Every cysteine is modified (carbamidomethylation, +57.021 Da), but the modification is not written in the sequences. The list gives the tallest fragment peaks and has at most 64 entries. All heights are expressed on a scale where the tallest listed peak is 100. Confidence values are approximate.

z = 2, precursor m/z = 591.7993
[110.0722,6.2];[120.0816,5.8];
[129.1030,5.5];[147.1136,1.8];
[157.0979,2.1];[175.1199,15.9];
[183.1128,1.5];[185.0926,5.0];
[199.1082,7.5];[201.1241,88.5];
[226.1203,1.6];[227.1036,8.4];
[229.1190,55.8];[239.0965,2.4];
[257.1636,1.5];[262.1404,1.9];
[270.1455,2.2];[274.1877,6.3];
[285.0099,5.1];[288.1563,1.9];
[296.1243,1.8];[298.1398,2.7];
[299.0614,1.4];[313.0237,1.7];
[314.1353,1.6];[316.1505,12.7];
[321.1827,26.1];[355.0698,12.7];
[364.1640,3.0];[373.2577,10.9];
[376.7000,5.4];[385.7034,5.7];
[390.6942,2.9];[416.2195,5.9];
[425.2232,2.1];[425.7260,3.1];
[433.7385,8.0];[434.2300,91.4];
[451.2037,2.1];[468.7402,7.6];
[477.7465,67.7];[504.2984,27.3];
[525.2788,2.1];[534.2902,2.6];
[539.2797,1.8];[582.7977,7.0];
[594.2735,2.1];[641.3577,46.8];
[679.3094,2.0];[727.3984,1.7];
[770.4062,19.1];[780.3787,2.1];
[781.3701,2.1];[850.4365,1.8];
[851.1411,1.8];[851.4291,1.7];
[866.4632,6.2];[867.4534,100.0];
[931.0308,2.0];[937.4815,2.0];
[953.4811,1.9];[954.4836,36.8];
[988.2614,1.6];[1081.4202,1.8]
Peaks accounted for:
| m/z | ion |
|---|---|
| 110.0722 | immonium H |
| 157.0979 | int(SP-CO) |
| 175.1199 | y1 |
| 185.0926 | int(SP) |
| 199.1082 | int(PQ(deam)-CO) |
| 201.1241 | a2 |
| 227.1036 | int(PQ(deam)) |
| 229.1190 | b2 |
| 257.1636 | y2-NH3 |
| 274.1877 | y2 |
| 288.1563 | a3 |
| 296.1243 | int(SPQ(deam)-H2O) |
| 298.1398 | b3-H2O |
| 314.1353 | int(SPQ(deam)) |
| 316.1505 | b3 |
| 321.1827 | y5(2+) |
| 364.1640 | int(PQ(deam)H) |
| 373.2577 | y3 |
| 385.7034 | y6(2+) |
| 434.2300 | y7(2+) |
| 468.7402 | y8-H2O(2+) |
| 477.7465 | y8(2+) |
| 504.2984 | y4 |
| 525.2788 | y9-H2O(2+) |
| 534.2902 | y9(2+) |
| 582.7977 | parent-H2O(2+) |
| 594.2735 | int(PQ(deam)HMV) |
| 641.3577 | y5 |
| 679.3094 | b6 |
| 770.4062 | y6 |
| 867.4534 | y7 |
| 954.4836 | y8 |
Best candidate: DLSPQ(deam)HMVVR (high, 99%)
Elemental formula: C50H83N15O16S | Monoisotopic mass: 1181.5863 Da | Precursor error: -1.9 ppm | Intensity explained: 87% | Source protein: Histidine--tRNA ligase, mitochondrial (HARS2, P49590) | Location: 65-74 | Species: Homo sapiens | Neutral mass: 1181.584 Da

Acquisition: Organism: Homo sapiens. Enzymatic digestion was performed using trypsin. Fragmentation type: HCD.